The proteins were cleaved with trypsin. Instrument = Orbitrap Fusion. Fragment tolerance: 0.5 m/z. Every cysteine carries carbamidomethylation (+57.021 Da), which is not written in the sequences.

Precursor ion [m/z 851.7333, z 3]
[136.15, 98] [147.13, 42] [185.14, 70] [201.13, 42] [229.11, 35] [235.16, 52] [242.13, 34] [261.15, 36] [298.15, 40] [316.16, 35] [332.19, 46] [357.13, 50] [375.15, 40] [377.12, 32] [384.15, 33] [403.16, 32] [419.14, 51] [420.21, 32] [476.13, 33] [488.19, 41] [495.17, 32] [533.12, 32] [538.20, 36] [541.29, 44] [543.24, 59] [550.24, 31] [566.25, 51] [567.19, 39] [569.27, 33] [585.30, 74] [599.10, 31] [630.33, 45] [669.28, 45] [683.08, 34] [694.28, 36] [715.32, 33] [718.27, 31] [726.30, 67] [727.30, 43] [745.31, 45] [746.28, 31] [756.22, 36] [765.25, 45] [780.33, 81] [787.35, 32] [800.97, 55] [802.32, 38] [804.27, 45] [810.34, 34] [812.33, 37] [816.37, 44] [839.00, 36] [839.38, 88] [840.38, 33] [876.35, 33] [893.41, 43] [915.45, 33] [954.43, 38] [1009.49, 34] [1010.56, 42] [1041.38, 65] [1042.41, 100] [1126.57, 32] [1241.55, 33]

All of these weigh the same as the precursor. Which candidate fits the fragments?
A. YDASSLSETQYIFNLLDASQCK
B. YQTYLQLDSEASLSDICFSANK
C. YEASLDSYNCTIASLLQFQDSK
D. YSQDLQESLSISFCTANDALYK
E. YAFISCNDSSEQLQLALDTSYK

B (YQTYLQLDSEASLSDICFSANK). A count of matched b and y ions gives 4 for A, 13 for B, 5 for C, 3 for D and 4 for E.

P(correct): 0.99
Fragment assignments: imm Y at 136.15, y7 at 839.38, y6 at 726.30, y9 at 1041.38, y4 at 419.14, y5 at 566.25, y3 at 332.19, b5 at 669.28, y1 at 147.13, y8 at 954.43, y2 at 261.15, y7 isotope at 840.38, y11 or b10 at 1241.55